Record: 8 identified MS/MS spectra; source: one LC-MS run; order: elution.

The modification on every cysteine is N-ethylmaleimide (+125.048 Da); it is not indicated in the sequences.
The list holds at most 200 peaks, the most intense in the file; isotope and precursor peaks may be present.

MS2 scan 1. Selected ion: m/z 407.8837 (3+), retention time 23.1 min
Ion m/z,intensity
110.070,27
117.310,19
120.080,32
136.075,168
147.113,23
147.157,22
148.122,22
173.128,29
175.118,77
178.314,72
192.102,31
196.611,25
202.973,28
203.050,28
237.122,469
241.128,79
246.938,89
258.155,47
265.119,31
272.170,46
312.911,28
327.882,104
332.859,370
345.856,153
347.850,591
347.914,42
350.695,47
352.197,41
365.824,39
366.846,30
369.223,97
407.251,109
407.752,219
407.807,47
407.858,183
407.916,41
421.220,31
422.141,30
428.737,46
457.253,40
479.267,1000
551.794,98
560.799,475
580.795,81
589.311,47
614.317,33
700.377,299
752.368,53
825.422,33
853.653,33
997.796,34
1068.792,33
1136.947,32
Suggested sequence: TYTRPYAPPR
Match probability: 0.99
Modified residues: none
Precursor error: -0.8 ppm
Backbone bonds with an ion: 7 of 9
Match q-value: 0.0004
Precursor neutral mass: 1220.629 Da
Residues whose order the peaks leave open: P5-A7
Matched peaks:
- y8++, 479.27
- y9++, 560.80
- a2, 237.12
- y6, 700.38
- imm. Y, 136.08
- y9-H2O++, 551.79
- y3, 369.22
- y1, 175.12
- y6++, 350.70
- internal-TR, 258.16
- y2, 272.17
- y7++, 428.74
- y3-NH3, 352.20
- internal-YTR, 421.22
- b2, 265.12

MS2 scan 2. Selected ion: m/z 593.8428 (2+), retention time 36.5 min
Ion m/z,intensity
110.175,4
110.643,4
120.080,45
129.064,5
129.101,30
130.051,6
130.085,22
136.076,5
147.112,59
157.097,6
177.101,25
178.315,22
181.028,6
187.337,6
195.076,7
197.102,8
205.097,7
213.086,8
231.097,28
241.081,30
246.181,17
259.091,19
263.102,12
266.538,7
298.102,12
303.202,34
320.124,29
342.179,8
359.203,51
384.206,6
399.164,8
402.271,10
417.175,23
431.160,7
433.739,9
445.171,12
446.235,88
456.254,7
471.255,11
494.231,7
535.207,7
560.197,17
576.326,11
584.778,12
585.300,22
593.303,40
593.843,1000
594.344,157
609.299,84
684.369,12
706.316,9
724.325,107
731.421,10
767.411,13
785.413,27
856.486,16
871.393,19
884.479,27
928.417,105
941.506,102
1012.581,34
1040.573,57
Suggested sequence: GRLEEVTVGVK
Match probability: 0.99
Modified residues: none
Precursor error: -0.6 ppm
Backbone bonds with an ion: 7 of 10
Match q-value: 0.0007
Taxon: Rhodotorula toruloides
Precursor neutral mass: 1185.671 Da
Residues whose order the peaks leave open: G1-E4
Matched peaks:
- prec++, 593.84
- prec++ isotope, 594.34
- b9, 941.51
- y1, 147.11
- b10, 1040.57
- a10, 1012.58
- y3, 303.20
- y1-H2O, 129.10
- b8, 884.48
- b7, 785.41
- b5, 585.30
- y1-NH3, 130.09
- y2, 246.18
- a8, 856.49
- b7-H2O, 767.41
- b6, 684.37
- b9++, 471.26
- y4, 402.27
- y7, 731.42
- b8-H2O++, 433.74
- b2-NH3, 197.10
- b4, 456.25
- b7-H2O++, 384.21
Probable co-eluting peptide: EEGFDYSPSR (2+), giving b2 259.09, y3 359.20, y4 446.24, y5 609.30, y6 724.33, y7 871.39, y8 928.42

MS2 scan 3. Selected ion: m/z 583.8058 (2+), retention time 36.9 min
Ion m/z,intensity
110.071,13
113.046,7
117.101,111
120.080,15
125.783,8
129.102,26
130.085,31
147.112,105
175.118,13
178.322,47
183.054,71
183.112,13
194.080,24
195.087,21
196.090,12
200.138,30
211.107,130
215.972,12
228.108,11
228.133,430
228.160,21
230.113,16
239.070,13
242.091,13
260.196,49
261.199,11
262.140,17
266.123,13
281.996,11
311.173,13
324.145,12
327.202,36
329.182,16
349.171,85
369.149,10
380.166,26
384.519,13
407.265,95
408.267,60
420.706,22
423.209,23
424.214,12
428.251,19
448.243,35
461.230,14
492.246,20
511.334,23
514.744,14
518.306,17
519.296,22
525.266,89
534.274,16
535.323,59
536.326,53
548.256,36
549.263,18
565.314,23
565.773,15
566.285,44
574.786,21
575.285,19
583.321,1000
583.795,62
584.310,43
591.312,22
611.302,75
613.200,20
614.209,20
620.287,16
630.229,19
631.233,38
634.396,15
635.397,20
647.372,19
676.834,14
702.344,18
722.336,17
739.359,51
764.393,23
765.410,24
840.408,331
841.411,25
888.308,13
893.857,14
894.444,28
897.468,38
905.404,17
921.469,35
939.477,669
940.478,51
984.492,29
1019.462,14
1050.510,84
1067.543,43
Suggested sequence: VQVTQYVSDK
Match probability: 0.99
Modified residues: none
Precursor error: -0.7 ppm
Backbone bonds with an ion: 9 of 9
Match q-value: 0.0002
Precursor neutral mass: 1165.597 Da
Residues whose order the peaks leave open: none
Matched peaks:
- y8, 939.48
- b2, 228.13
- y7, 840.41
- b2-NH3, 211.11
- y1, 147.11
- y9-H2O++, 525.27
- y3, 349.17
- y9-NH3, 1050.51
- y5, 611.30
- y6, 739.36
- y8 isotope, 940.48
- y9, 1067.54
- b3, 327.20
- y8-H2O, 921.47
- y4, 448.24
- y1-NH3, 130.09
- a2, 200.14
- y1-H2O, 129.10
- y7 isotope, 841.41
- y7++, 420.71
- internal-VTQY, 492.25
- b4, 428.25
- b6-NH3, 702.34
- y6-NH3, 722.34
- y2, 262.14
- y9++, 534.27
- internal-QVT, 329.18
- internal-TQ, 230.11
- y8-H2O++, 461.23
- internal-QVT-H2O, 311.17

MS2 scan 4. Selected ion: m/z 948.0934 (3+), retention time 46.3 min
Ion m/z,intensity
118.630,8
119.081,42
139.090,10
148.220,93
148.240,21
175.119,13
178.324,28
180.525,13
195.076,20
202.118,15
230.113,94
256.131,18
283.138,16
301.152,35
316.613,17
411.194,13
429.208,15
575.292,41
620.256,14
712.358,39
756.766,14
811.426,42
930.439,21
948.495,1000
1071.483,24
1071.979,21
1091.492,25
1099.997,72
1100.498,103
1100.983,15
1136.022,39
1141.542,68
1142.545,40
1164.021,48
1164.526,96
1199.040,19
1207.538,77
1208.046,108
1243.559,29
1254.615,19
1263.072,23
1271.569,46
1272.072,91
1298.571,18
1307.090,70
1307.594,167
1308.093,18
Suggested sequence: TQAGASGAGGCLGDESTLGGTDVHGQQSR
Match probability: 0.90
Modified residues: only the fixed ones
Precursor error: -0.0 ppm
Backbone bonds with an ion: 12 of 28
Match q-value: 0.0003
Precursor neutral mass: 2841.258 Da
Residues whose order the peaks leave open: T1-Q2, G4-A5, G7-A8, G10-T17, G19-D22, G25-S28
Matched peaks:
- y27++ isotope, 1307.59
- y24++ isotope, 1208.05
- y21++ isotope, 1100.50
- y23++ isotope, 1164.53
- b2, 230.11
- y26++ isotope, 1272.07
- y24++, 1207.54
- y21++, 1100.00
- y27++, 1307.09
- y11, 1141.54
- y23++, 1164.02
- y26++, 1271.57
- y7, 811.43
- y5, 575.29
- y11 isotope, 1142.55
- y6, 712.36
- b3, 301.15
- y21-NH3++, 1091.49
- y20++, 1071.48
- y26-NH3++, 1263.07
- y20++ isotope, 1071.98
- y12, 1254.62
- y24-NH3++, 1199.04
- y27-NH3++, 1298.57
- y27++ 2nd isotope, 1308.09
- b3-H2O, 283.14
- a2, 202.12
- b5, 429.21
- y1, 175.12
- b5-H2O, 411.19

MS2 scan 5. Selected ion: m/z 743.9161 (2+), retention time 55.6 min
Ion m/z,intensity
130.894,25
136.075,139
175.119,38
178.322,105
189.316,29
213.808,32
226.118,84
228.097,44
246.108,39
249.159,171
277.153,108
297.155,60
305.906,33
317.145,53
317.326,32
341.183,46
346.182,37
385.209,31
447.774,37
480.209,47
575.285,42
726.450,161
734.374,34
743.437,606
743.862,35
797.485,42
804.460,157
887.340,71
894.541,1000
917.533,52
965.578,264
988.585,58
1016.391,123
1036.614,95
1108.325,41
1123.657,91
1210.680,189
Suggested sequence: YLSSAAPAPIAGAGLK
Match probability: 0.90
Modified residues: none
Precursor error: -1.0 ppm
Backbone bonds with an ion: 7 of 15
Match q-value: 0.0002
Precursor neutral mass: 1485.818 Da
Residues whose order the peaks leave open: Y1-L2, P9-K16
Matched peaks:
- y10, 894.54
- y11, 965.58
- y14, 1210.68
- a2, 249.16
- y8, 726.45
- imm. Y, 136.08
- b2, 277.15
- y12, 1036.61
- y13, 1123.66
- internal-SSAA, 317.15
- internal-SSA-H2O, 228.10
- y9, 797.49
- b6-H2O, 575.29
- internal-SSA, 246.11
- y10++, 447.77

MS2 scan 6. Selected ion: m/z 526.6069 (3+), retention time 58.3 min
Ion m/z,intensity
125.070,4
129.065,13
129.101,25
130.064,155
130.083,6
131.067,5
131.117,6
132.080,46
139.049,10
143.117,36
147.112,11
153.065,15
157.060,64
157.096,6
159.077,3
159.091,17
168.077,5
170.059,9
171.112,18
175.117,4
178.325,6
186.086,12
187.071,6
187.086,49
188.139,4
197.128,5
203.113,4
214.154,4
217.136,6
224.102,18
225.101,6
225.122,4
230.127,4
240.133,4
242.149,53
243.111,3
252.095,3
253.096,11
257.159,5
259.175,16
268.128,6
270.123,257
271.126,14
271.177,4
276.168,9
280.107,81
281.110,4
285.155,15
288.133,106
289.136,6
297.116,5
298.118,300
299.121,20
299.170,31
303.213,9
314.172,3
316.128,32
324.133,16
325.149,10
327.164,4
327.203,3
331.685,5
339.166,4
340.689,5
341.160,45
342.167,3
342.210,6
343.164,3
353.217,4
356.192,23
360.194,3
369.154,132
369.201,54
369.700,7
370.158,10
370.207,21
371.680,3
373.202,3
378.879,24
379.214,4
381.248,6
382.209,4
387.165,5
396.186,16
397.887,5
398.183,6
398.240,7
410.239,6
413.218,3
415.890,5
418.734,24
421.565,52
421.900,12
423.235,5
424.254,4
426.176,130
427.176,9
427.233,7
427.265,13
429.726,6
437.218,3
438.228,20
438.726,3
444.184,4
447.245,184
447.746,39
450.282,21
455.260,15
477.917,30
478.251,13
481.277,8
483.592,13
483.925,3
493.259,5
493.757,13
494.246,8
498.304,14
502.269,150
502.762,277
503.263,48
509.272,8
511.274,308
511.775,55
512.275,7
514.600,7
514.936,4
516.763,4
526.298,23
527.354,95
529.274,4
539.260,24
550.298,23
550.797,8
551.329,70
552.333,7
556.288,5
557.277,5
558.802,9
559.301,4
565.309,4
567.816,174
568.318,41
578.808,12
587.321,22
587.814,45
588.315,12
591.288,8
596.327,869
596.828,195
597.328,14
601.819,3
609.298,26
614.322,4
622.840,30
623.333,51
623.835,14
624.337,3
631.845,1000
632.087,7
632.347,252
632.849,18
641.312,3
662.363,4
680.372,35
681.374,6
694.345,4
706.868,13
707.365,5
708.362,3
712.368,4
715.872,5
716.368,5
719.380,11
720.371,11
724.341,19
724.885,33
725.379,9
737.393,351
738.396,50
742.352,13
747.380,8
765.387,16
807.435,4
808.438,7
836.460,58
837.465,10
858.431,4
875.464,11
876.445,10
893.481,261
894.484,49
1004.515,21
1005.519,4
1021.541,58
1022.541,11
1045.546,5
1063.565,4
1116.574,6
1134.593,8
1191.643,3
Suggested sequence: EWAGLQGVGETFRK
Match probability: 0.99
Modified residues: none
Precursor error: -0.6 ppm
Backbone bonds with an ion: 13 of 13
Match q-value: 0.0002
Precursor neutral mass: 1576.799 Da
Residues whose order the peaks leave open: none
Matched peaks:
- y12++, 631.85
- y11++, 596.33
- y6, 737.39
- y9++, 511.27
- b2-H2O, 298.12
- y9-NH3++, 502.76
- y8, 893.48
- y12++ isotope, 632.35
- y11++ isotope, 596.83
- y8++, 447.25
- y10++, 567.82
- y9-H2O++, 502.27
- b3-H2O, 369.15
- b4-H2O, 426.18
- a2, 288.13
- y4, 551.33
- y7, 836.46
- y9, 1021.54
- y9++ isotope, 511.78
- y6++, 369.20
- internal-LQ, 242.15
- y12+++, 421.57
- y12-NH3++, 623.33
- y6 isotope, 738.40
- y8 isotope, 894.48
- y9-NH3++ isotope, 503.26
- y11-NH3++, 587.81
- y10++ isotope, 568.32
- y8++ isotope, 447.75
- internal-GL-CO, 143.12
- y5, 680.37
- y13++, 724.89
- b2, 316.13
- internal-GLQ, 299.17
- y12-H2O++, 622.84
- y1-H2O, 129.10
- y7++, 418.73
- b5-H2O, 539.26
- internal-GLQG, 356.19
- y11-H2O++, 587.32
- y3, 450.28
- internal-AGLQ, 370.21
- y9-NH3, 1004.52
- b2-H2O isotope, 299.12
- b7-H2O, 724.34
- internal-GL, 171.11
- y12++ 2nd isotope, 632.85
- imm. W, 159.09
- internal-QGV, 285.16
- y12-NH3++ isotope, 623.84
- y11++ 2nd isotope, 597.33
- y13+++, 483.59
- b7, 742.35
- internal-AG, 129.07
- internal-QG, 186.09
- y11-NH3++ isotope, 588.32
- y12+++ isotope, 421.90
- y9 isotope, 1022.54
- y6-H2O, 719.38
- y8-H2O, 875.46
- y1, 147.11
- y6-NH3, 720.37
- y7 isotope, 837.47
- b3-H2O isotope, 370.16
- b4-H2O isotope, 427.18
- y2, 303.21
- y4++, 276.17
- y6++ isotope, 369.70
- y9++ 2nd isotope, 512.28
- internal-LQGV, 398.24
- y4 isotope, 552.33
- y5 isotope, 681.37
- a2 isotope, 289.14
- internal-GE, 187.07
- internal-GV, 157.10
- b3, 387.17
- y11+++, 397.89
- y5-H2O++, 331.69
- y5++, 340.69
- internal-LQ-CO, 214.15
- y9-NH3 isotope, 1005.52
- b4, 444.18
- y5-H2O, 662.36
- y11, 1191.64
- internal-GE-CO, 159.08
- y6-H2O++, 360.19
- y12-NH3++ 2nd isotope, 624.34
- y13+++ isotope, 483.93

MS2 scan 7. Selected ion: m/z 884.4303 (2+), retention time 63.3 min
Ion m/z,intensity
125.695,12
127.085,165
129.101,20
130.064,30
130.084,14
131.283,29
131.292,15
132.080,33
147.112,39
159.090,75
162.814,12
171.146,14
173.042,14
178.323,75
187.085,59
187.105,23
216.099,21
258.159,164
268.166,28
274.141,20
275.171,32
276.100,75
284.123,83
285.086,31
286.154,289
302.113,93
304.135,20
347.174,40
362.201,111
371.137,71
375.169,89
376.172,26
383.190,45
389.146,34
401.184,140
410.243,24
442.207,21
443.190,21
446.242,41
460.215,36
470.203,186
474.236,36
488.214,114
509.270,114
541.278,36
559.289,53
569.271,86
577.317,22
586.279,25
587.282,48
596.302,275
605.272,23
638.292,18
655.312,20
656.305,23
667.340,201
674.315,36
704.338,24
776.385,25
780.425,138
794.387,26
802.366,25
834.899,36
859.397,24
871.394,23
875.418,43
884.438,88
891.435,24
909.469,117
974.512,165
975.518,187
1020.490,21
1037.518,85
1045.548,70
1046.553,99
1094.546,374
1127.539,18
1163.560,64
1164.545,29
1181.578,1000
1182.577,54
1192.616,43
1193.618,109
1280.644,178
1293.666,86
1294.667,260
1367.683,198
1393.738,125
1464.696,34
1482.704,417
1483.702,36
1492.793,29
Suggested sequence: VWDSVSGQELASFSQK
Match probability: 0.99
Modified residues: none
Precursor error: -0.8 ppm
Backbone bonds with an ion: 15 of 15
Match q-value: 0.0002
Precursor neutral mass: 1766.846 Da
Residues whose order the peaks leave open: none
Matched peaks:
- y11, 1181.58
- y14, 1482.70
- y10, 1094.55
- b2, 286.15
- y5, 596.30
- y6, 667.34
- y13, 1367.68
- b4-H2O, 470.20
- y12, 1280.64
- a2, 258.16
- b3, 401.18
- y7, 780.43
- y8, 909.47
- y4, 509.27
- b4, 488.21
- y3, 362.20
- internal-WD, 302.11
- b5-H2O, 569.27
- y9, 1037.52
- imm. W, 159.09
- internal-WDS-H2O, 371.14
- y11-H2O, 1163.56
- y11 isotope, 1182.58
- a5, 559.29
- b5, 587.28
- prec-H2O++, 875.42
- y1, 147.11
- b6, 674.32
- y15++, 834.90
- a4, 460.22
- y14 isotope, 1483.70
- internal-WDS, 389.15
- y14-H2O, 1464.70
- y2, 275.17
- y11-NH3, 1164.55
- b8, 859.40
- b6-H2O, 656.31
- internal-SQ, 216.10
- y9-NH3, 1020.49
- internal-SVS, 274.14
- y1-H2O, 129.10
- y1-NH3, 130.08
Probable co-eluting peptide: AGM[Oxidation]VVTFAPSNVTTEVK (2+), giving b3 276.10, b4 375.17, b5 474.24, y5 577.32, y9 974.51, y10 1045.55, y11 1192.62, y12 1293.67

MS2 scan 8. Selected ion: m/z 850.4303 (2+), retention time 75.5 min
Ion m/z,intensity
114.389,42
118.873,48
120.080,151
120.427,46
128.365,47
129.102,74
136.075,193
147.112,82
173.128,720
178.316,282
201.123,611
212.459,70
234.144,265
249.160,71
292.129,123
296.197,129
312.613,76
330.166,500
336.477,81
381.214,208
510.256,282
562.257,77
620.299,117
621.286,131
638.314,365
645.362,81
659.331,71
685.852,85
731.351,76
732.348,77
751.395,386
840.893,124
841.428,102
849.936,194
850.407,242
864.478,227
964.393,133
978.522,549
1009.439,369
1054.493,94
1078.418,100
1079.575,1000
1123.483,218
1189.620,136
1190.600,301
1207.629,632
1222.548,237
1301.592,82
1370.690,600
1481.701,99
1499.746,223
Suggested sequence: SLEYQTNLLQEFSK
Match probability: 0.99
Modified residues: none
Precursor error: -0.2 ppm
Backbone bonds with an ion: 12 of 13
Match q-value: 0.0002
Precursor neutral mass: 1698.846 Da
Residues whose order the peaks leave open: S1-L2
Matched peaks:
- y9, 1079.58
- a2, 173.13
- y10, 1207.63
- b2, 201.12
- y11, 1370.69
- y8, 978.52
- b3, 330.17
- y6, 751.40
- y5, 638.31
- b10, 1190.60
- y4, 510.26
- y2, 234.14
- y7, 864.48
- y12, 1499.75
- y3, 381.21
- imm. Y, 136.08
- imm. F, 120.08
- y10-H2O, 1189.62
- b5, 621.29
- internal-YQ, 292.13
- y5-H2O, 620.30
- prec-H2O++, 841.43
- y11++, 685.85
- y1, 147.11
- y1-H2O, 129.10

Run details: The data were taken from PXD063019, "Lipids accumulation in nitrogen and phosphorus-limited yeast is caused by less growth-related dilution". Species listed for the study: Yarrowia lipolytica and Rhodotorula toruloides. Experimental condition: strain: IFO0880; material: cells; method: label-free data-dependent acquisition, Orbitrap Fusion Lumos. Proteolytic enzyme: trypsin. Fragmentation by HCD.